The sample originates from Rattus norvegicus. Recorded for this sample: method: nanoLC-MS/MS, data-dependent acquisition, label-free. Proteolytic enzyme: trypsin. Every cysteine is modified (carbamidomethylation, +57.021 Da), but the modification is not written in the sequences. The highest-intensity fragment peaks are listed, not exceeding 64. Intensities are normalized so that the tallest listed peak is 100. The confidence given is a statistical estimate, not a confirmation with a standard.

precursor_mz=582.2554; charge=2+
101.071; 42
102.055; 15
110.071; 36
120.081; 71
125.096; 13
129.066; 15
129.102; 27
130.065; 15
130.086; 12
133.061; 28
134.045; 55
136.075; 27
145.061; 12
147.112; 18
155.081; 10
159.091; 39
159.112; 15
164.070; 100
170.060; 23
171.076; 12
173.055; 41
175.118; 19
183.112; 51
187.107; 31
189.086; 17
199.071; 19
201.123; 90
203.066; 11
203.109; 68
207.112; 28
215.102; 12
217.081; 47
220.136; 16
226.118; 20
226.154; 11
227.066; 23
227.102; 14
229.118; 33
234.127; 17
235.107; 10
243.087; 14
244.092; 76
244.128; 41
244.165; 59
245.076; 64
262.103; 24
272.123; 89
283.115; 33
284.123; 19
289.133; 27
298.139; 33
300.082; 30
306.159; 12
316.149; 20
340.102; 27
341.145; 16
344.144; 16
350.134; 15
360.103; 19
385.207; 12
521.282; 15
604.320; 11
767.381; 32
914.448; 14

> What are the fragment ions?
134.045 y1, 262.103 y2, 173.055 b2, 272.123 b3, 385.207 b4, 244.092 y2-H2O, 245.076 y2-NH3, 360.103 y3-NH3, 145.061 a2, 244.128 a3, 298.139 int LDS-H2O, 316.149 int LDS, 101.071 immonium Q

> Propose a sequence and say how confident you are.
DGVLDSVTDQD
Probability: 99%

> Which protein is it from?
Ig kappa chain C region, A allele (P01836), residues 49 to 59; the same sequence is also encoded elsewhere (other genes: 5).

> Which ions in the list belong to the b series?
b2, b3 and b4.